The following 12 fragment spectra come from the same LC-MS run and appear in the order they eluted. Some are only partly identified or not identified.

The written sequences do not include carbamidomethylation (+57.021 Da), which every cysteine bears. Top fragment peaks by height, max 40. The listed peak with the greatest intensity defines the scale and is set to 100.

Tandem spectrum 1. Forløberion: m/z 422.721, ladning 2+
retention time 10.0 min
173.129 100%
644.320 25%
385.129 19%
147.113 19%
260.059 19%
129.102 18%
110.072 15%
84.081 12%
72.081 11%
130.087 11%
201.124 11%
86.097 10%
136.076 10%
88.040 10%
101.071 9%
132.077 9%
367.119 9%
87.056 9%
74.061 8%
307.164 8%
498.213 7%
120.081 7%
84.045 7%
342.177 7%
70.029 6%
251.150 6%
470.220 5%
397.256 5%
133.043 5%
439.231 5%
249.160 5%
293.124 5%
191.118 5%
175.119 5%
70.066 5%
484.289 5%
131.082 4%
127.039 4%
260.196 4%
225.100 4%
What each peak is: Imm-V 72.081, a1 74.061, Imm-K-NH3 84.081, Imm-L/I 86.097, Imm-H 110.072, y1-H2O 129.102, y1-NH3 130.087, Imm-C(cam) 133.043, y1 147.113, a2 173.129, b2 201.124, int. SH 225.100, int. HI 251.150, y2 260.196, b5 2+ 293.124, int. CSH-H2O 367.119, int. CSH 385.129, y3 397.256, y4 484.289, int. CSHI 498.213, y5 644.320
Potential peptides:
* TVCSHIK: 99%

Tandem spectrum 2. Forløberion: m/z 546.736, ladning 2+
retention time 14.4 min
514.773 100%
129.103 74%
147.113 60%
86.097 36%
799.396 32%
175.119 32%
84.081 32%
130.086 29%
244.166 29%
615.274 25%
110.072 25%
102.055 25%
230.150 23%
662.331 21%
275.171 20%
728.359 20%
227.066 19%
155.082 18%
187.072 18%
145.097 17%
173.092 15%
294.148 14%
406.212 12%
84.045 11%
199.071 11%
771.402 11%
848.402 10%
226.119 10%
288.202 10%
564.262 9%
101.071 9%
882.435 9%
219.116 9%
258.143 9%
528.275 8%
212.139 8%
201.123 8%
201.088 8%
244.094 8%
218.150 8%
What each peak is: Imm-E-H2O 84.045, Imm-K-NH3 84.081, Imm-Q 101.071, a1 102.055, y1-H2O 129.103, y1-NH3 130.086, y1 147.113, y2-NH3 201.123, y2 218.150, b2-H2O 227.066, int. GEG 244.094, y3-NH3 258.143, y3 275.171, y4 406.212, y7 662.331, y9 848.402
Potential peptides:
* EDGEGAQMGAK: 99%

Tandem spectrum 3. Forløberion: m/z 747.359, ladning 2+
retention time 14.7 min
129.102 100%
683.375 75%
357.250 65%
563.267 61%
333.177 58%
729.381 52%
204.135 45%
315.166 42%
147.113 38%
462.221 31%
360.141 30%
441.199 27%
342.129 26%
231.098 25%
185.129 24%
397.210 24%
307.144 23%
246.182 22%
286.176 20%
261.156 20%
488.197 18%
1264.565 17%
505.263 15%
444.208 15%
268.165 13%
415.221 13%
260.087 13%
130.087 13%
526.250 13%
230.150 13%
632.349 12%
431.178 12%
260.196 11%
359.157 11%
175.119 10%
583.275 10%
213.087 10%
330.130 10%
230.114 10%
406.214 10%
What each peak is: y1-H2O 129.102, y1-NH3 130.087, y1 147.113, b2 230.150, y2 261.156, y12 1264.565
Potential peptides:
* TKDDGDAQTSTLNK: 60%

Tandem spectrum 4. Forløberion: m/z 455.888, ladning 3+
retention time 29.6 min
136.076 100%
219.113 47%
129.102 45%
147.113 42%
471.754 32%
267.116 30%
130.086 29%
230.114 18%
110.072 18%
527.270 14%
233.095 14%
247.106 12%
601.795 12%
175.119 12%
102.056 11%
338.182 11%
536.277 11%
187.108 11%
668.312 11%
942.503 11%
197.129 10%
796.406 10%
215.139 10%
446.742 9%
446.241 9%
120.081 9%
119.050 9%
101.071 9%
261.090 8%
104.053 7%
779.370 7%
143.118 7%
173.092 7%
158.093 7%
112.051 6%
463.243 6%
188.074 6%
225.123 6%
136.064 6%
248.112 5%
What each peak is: Imm-Q 101.071, Imm-E 102.056, Imm-M 104.053, y1-H2O 129.102, y1-NH3 130.086, Imm-Y 136.076, y1 147.113, int. PV 197.129, int. ME-CO 233.095, int. ME 261.090, a2 267.116, y8-NH3 2+ 463.243, y8 2+ 471.754, y9-H2O 2+ 527.270, y9 2+ 536.277, y10 2+ 601.795, y8 942.503
Potential peptides:
* YMEPVREEGQK: 90%

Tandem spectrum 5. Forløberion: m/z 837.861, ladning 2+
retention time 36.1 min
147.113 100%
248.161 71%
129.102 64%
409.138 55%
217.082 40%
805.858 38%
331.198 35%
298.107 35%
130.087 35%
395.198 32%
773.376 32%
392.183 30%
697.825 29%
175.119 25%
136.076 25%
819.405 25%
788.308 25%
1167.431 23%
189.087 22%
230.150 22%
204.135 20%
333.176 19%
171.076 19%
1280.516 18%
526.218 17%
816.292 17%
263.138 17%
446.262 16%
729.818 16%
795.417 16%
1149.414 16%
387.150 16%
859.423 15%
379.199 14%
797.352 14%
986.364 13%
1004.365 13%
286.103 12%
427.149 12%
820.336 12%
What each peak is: y1-H2O 129.102, y1-NH3 130.087, Imm-Y 136.076, y1 147.113, a2 189.087, b2 217.082, y2-H2O 230.150, y2 248.161, b3-H2O 286.103, y3-CH4SO 331.198, b4-H2O 387.150, y3 395.198, y12-CH4SO 2+ 697.825, y12 2+ 729.818, prec-CH4SO 2+ 805.858, b7 816.292, y7 859.423, b9-H2O 986.364, b9 1004.365, b10-H2O 1149.414, b10 1167.431, b11 1280.516
Potential peptides:
* TDSTCNHSTYIM(ox)TK: 99%

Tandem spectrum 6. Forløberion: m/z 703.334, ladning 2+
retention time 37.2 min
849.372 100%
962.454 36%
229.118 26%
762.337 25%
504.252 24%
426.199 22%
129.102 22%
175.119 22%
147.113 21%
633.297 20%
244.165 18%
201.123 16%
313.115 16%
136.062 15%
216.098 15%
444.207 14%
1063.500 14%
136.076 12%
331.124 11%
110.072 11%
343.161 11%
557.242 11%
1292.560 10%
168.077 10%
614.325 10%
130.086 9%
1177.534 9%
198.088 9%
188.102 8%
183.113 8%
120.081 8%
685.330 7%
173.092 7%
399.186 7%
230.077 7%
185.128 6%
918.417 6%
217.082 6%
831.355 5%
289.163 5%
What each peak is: y1 175.119, int. NT-CO 188.102, int. NT-H2O 198.088, a2 201.123, int. NT 216.098, int. SE 217.082, b2 229.118, int. DN 230.077, y2 289.163, int. DNT-H2O 313.115, int. DNT 331.124, b3 343.161, b4-H2O 426.199, b4 444.207, y4 504.252, y5 633.297, y6 762.337, y7-H2O 831.355, y7 849.372, y8 962.454, y9 1063.500, y10 1177.534, y11 1292.560
Potential peptides:
* IDNTLSEESQNR: 99%

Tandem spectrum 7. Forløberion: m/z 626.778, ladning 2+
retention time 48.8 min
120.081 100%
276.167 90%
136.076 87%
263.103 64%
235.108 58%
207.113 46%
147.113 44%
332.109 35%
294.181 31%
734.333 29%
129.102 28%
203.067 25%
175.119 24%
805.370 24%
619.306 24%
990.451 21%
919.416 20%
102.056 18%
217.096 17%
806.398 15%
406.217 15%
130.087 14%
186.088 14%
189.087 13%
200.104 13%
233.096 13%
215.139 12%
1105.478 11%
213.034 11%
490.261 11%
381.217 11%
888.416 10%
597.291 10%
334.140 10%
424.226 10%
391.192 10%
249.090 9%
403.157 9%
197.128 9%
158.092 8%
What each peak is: Imm-E 102.056, Imm-F 120.081, y1-NH3 158.092, y1 175.119, int. AN 186.088, a2 235.108, b2 263.103, y2 276.167, b3 334.140, y3 391.192, y4 490.261, y5 619.306, y6 734.333, y7 805.370, y8 919.416, y9 990.451, y10 1105.478
Potential peptides:
* FDANADEVDTR: 99%

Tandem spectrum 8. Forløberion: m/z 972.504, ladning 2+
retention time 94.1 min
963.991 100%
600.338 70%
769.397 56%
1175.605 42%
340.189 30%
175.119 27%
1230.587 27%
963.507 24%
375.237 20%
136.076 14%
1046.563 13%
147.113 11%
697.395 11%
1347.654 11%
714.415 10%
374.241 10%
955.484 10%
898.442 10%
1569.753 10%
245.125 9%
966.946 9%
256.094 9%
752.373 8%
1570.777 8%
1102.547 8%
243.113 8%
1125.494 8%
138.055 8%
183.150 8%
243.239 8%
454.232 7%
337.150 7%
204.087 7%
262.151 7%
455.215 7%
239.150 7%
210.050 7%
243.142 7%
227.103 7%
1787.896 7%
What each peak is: y1 175.119, b2-NH3 239.150, y2-NH3 245.125, y2 262.151, int. PIE 340.189, y3 375.237, y5-NH3 600.338, y6-NH3 697.395, y6 714.415, b7-NH3 752.373, b7 769.397, b8 898.442, prec-NH3 2+ 963.991, y9 1046.563, y10 1175.605, b11 1230.587, y12 1347.654, y16 1787.896
Potential peptides:
* RVQNVGDEFGQPIEISR: 99%

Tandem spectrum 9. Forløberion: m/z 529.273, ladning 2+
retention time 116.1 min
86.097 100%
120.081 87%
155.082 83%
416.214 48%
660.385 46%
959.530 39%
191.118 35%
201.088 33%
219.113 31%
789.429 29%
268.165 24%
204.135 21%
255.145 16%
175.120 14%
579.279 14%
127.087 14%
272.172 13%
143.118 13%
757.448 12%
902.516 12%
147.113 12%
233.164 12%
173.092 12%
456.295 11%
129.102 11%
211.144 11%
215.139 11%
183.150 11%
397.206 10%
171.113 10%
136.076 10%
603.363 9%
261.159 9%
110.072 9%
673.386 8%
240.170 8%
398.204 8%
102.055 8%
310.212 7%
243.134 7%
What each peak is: Imm-L/I 86.097, Imm-F 120.081, y1-H2O 129.102, Imm-Y 136.076, y1 147.113, a2 191.118, y2 204.135, b2 219.113, int. LF-CO 233.164, int. LF 261.159, y4-H2O 398.204, y4 416.214, y5 579.279
Potential peptides:
* FALFYPDGK: 99%

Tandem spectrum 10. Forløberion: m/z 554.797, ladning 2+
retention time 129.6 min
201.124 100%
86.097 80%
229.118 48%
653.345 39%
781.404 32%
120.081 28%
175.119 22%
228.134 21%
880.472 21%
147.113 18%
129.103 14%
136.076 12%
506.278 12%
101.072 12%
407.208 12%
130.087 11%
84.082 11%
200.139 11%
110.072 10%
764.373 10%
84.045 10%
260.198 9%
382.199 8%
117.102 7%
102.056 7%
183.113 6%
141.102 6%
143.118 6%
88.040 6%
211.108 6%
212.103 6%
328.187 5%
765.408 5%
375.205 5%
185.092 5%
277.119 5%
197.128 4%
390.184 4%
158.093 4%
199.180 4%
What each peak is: Imm-Q-NH3 84.045, Imm-L/I 86.097, a1 88.040, Imm-Q 101.072, Imm-F 120.081, y1-NH3 158.093, y1 175.119, int. VQ-CO 200.139, a2 201.124, b2-H2O 211.108, int. VQ 228.134, b2 229.118, b3 328.187, int. VQF 375.205, y6-H2O 2+ 382.199, y3-NH3 390.184, y3 407.208, y4 506.278, y5 653.345, y6-NH3 764.373, y6 781.404, y7 880.472
Potential peptides:
* DIVQFVTMR: 99%

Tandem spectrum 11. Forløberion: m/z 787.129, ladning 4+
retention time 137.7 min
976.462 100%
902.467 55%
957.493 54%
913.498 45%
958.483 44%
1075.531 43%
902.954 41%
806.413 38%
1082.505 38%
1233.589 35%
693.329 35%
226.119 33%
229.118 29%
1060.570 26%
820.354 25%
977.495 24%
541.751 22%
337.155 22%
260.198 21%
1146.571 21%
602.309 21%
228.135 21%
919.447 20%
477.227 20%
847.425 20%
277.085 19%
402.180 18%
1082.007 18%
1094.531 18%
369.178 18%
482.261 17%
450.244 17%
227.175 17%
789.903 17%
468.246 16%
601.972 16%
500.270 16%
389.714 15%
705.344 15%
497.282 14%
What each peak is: y2 260.198, b3 337.155, b4 450.244, int. EPQL 468.246, b8 2+ 477.227, b9 2+ 541.751, y15 3+ 601.972, y15 3+ M+1 602.309, b6 693.329, y13 2+ 789.903, b7 806.413, y15 2+ 902.467, y8 957.493, y16-NH3 2+ 958.483, b9 1082.505, y9 1094.531
Potential peptides:
* AQHIDQLM(ox)EMEPQLEELHPDELENIK: 90%

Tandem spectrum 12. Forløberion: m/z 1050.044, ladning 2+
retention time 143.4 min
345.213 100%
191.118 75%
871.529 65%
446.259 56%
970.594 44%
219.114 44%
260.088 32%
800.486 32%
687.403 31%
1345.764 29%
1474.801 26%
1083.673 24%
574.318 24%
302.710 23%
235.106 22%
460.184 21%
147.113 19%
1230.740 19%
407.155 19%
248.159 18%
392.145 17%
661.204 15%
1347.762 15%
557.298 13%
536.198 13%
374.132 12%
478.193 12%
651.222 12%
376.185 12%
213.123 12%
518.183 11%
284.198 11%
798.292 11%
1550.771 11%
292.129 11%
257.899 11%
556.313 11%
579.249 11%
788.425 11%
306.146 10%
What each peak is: y1 147.113, a2 191.118, b2 219.114, int. FS 235.106, y2 248.159, int. SGD 260.088, int. LVA 284.198, int. FSG 292.129, b3 306.146, y3 345.213, int. DFE-H2O 374.132, int. DFL 376.185, int. DFE 392.145, int. FSGD 407.155, y4 446.259, b5-H2O 460.184, b5 478.193, y5-H2O 556.313, y5-NH3 557.298, y5 574.318, y6 687.403, y7 800.486, y8 871.529, y9 970.594, y10 1083.673, y11 1230.740, y12 1345.764, y13 1474.801
Potential peptides:
* AFSGDFEDFLVALLQTPTK: 99%

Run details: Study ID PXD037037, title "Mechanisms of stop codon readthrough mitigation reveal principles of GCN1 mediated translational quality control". Species listed for the study: Caenorhabditis elegans and Homo sapiens. The proteins had been digested by trypsin. Spectra were acquired by HCD fragmentation; the instrument was Q Exactive HF.